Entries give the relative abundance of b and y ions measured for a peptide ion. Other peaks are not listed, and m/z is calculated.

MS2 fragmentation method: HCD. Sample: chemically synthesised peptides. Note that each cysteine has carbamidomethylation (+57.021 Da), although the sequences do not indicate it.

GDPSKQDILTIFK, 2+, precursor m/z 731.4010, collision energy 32
147.113|19.0 (y(1)+)
173.056|3.0 (b(2)+)
270.108|3.0 (b(3)+)
294.181|51.0 (y(2)+)
357.140|3.0 (b(4)+)
407.265|11.0 (y(3)+)
477.748|1.0 (b(9)++)
485.235|2.0 (b(5)+)
508.313|14.0 (y(4)+)
528.272|3.0 (b(10)++)
553.334|15.0 (y(9)++)
596.850|11.0 (y(10)++)
613.294|4.0 (b(6)+)
621.397|9.0 (y(5)+)
645.377|100.0 (y(11)++)
702.890|2.0 (y(12)++)
728.321|4.0 (b(7)+)
734.481|8.0 (y(6)+)
841.405|6.0 (b(8)+)
849.508|13.0 (y(7)+)
954.489|5.0 (b(9)+)
977.567|22.0 (y(8)+)
1055.537|7.0 (b(10)+)
1105.662|7.0 (y(9)+)
1168.621|4.0 (b(11)+)
1192.694|7.0 (y(10)+)
1289.746|2.0 (y(11)+)

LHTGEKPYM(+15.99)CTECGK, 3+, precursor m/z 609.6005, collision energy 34
147.113|11.0 (y(1)+)
204.134|16.0 (y(2)+)
251.150|100.0 (b(2)+)
352.198|8.0 (b(3)+)
364.165|23.0 (y(3)+)
493.208|7.0 (y(4)+)
538.262|3.0 (b(5)+)
581.222|12.0 (y(9)++)
594.255|10.0 (y(5)+)
645.270|9.0 (y(10)++)
709.791|1.0 (y(11)++)
738.302|10.0 (y(12)++)
754.286|16.0 (y(6)+)
788.826|27.0 (y(13)++)
901.321|8.0 (y(7)+)
1064.385|6.0 (y(8)+)
1161.437|22.0 (y(9)+)

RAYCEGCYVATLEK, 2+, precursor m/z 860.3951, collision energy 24
147.113|85.9 (y(1)+)
276.155|87.3 (y(2)+)
389.239|94.4 (y(3)+)
391.209|19.7 (b(3)+)
490.287|93.0 (y(4)+)
530.702|26.8 (b(8)++)
561.324|95.8 (y(5)+)
580.237|83.1 (b(9)++)
615.755|31.0 (b(10)++)
666.279|42.3 (b(11)++)
680.282|67.6 (b(5)+)
787.342|26.8 (b(13)++)
897.334|23.9 (b(7)+)
1040.508|31.0 (y(9)+)
1060.397|35.2 (b(8)+)
1159.466|100.0 (b(9)+)
1230.503|90.1 (b(10)+)
1331.551|77.4 (b(11)+)
1444.635|35.2 (b(12)+)
1573.677|80.3 (b(13)+)

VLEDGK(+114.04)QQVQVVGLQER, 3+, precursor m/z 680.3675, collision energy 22
175.119|4.0 (y(1)+)
213.160|43.0 (b(2)+)
304.162|3.0 (y(2)+)
342.202|11.0 (b(3)+)
351.201|10.0 (y(6)++)
432.220|11.0 (y(3)+)
457.229|9.0 (b(4)+)
464.764|7.0 (y(8)++)
506.757|13.0 (b(8)++)
545.304|13.0 (y(4)+)
556.291|25.0 (b(9)++)
602.326|86.0 (y(5)+)
620.320|45.0 (b(10)++)
669.854|52.0 (b(11)++)
701.394|80.0 (y(6)+)
719.388|15.0 (b(12)++)
756.389|8.0 (b(6)+)
763.426|6.0 (y(12)++)
791.937|14.0 (y(13)++)
800.462|45.0 (y(7)+)
849.450|37.0 (y(14)++)
868.471|10.0 (b(15)++)
884.447|6.0 (b(7)+)
913.971|100.0 (y(15)++)
928.521|57.0 (y(8)+)
970.513|13.0 (y(16)++)
1012.506|12.0 (b(8)+)
1027.589|9.0 (y(9)+)
1111.574|12.0 (b(9)+)
1155.648|5.0 (y(10)+)

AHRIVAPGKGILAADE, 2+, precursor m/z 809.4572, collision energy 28
148.060|8.0 (y(1)+)
209.103|7.0 (b(2)+)
263.087|6.0 (y(2)+)
334.124|5.0 (y(3)+)
365.204|10.0 (b(3)+)
405.162|6.0 (y(4)+)
465.785|4.0 (b(9)++)
478.288|7.0 (b(4)+)
494.296|12.0 (b(10)++)
518.246|13.0 (y(5)+)
550.838|17.0 (b(11)++)
577.357|50.0 (b(5)+)
607.380|40.0 (b(12)++)
642.899|52.0 (b(13)++)
648.394|100.0 (b(6)+)
678.417|47.0 (b(14)++)
688.351|5.0 (y(7)+)
705.409|5.0 (y(14)++)
735.931|95.0 (b(15)++)
745.447|8.0 (b(7)+)
773.939|3.0 (y(15)++)
802.468|8.0 (b(8)+)
816.446|3.0 (y(8)+)
873.468|3.0 (y(9)+)
930.563|21.0 (b(9)+)
970.520|34.0 (y(10)+)
987.585|5.0 (b(10)+)
1041.557|15.0 (y(11)+)
1100.669|23.0 (b(11)+)
1140.626|2.0 (y(12)+)
1213.753|5.0 (b(12)+)
1253.710|4.0 (y(13)+)
1409.811|3.0 (y(14)+)

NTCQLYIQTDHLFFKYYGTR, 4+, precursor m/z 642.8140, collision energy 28
175.119|4.0 (y(1)+)
216.098|37.0 (b(2)+)
276.167|6.0 (y(2)+)
330.161|11.0 (y(5)++)
333.188|17.0 (y(3)+)
376.129|9.0 (b(3)+)
394.208|6.0 (y(6)++)
444.568|6.0 (y(10)+++)
467.743|2.0 (y(7)++)
496.251|35.0 (y(4)+)
504.187|9.0 (b(4)+)
516.593|6.0 (y(12)+++)
541.277|5.0 (y(8)++)
559.279|15.0 (y(13)+++)
596.974|28.0 (y(14)+++)
597.819|7.0 (y(9)++)
617.271|16.0 (b(5)+)
637.314|5.0 (b(15)+++)
651.328|39.0 (y(15)+++)
659.315|46.0 (y(5)+)
666.348|31.0 (y(10)++)
689.023|33.0 (y(16)+++)
723.862|18.0 (y(11)++)
731.709|11.0 (y(17)+++)
774.386|81.0 (y(12)++)
780.334|9.0 (b(6)+)
785.053|43.0 (y(18)+++)
787.410|13.0 (y(6)+)
838.415|100.0 (y(13)++)
894.957|84.0 (y(14)++)
934.478|12.0 (y(7)+)
976.489|66.0 (y(15)++)
1033.031|43.0 (y(16)++)
1081.547|16.0 (y(8)+)
1097.060|2.0 (y(17)++)
1194.631|7.0 (y(9)+)
1331.690|2.0 (y(10)+)

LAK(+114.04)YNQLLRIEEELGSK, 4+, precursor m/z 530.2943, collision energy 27
147.113|3.0 (y(1)+)
185.128|10.0 (b(2)+)
202.629|1.0 (y(4)++)
234.145|2.0 (y(2)+)
291.166|10.0 (y(3)+)
352.690|6.0 (b(5)++)
404.250|9.0 (y(4)+)
416.719|8.0 (b(6)++)
427.266|6.0 (b(3)+)
429.582|1.0 (y(11)+++)
473.261|1.0 (b(7)++)
510.283|2.0 (y(13)+++)
530.785|12.0 (y(9)++)
533.293|5.0 (y(5)+)
587.327|100.0 (y(10)++)
590.330|6.0 (b(4)+)
607.854|1.0 (b(9)++)
643.869|87.0 (y(11)++)
645.350|20.0 (y(15)+++)
658.021|4.0 (b(16)+++)
662.336|5.0 (y(6)+)
669.029|23.0 (y(16)+++)
704.373|7.0 (b(5)+)
707.899|24.0 (y(12)++)
728.917|1.0 (b(11)++)
764.920|8.0 (y(13)++)
791.378|2.0 (y(7)+)
793.438|1.0 (b(12)++)
832.431|8.0 (b(6)+)
846.452|8.0 (y(14)++)
857.960|3.0 (b(13)++)
904.462|1.0 (y(8)+)

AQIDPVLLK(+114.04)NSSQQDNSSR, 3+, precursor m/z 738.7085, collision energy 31
175.119|6.0 (y(1)+)
200.103|100.0 (b(2)+)
262.151|4.0 (y(2)+)
313.187|8.0 (b(3)+)
349.183|4.0 (y(3)+)
428.214|5.0 (b(4)+)
463.226|17.0 (y(4)+)
578.253|11.0 (y(5)+)
682.811|12.0 (y(11)++)
706.311|17.0 (y(6)+)
737.419|3.0 (b(7)+)
795.895|18.0 (y(13)++)
834.370|11.0 (y(7)+)
876.450|4.0 (b(15)++)
893.956|62.0 (y(15)++)
921.402|18.0 (y(8)+)
951.469|20.0 (y(16)++)
1008.011|11.0 (y(17)++)
1008.434|23.0 (y(9)+)
1122.477|36.0 (y(10)+)
1364.615|19.0 (y(11)+)
1477.699|11.0 (y(12)+)
1590.783|4.0 (y(13)+)

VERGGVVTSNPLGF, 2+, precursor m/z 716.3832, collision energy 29
166.086|3.0 (y(1)+)
223.108|6.0 (y(2)+)
399.727|3.0 (b(8)++)
433.245|39.0 (y(4)+)
499.262|3.0 (b(5)+)
500.265|21.0 (b(10)++)
547.287|3.0 (y(5)+)
548.791|23.0 (b(11)++)
598.331|7.0 (b(6)+)
605.333|3.0 (b(12)++)
697.399|17.0 (b(7)+)
798.447|9.0 (b(8)+)
885.479|8.0 (b(9)+)
999.522|100.0 (b(10)+)
1209.659|2.0 (b(12)+)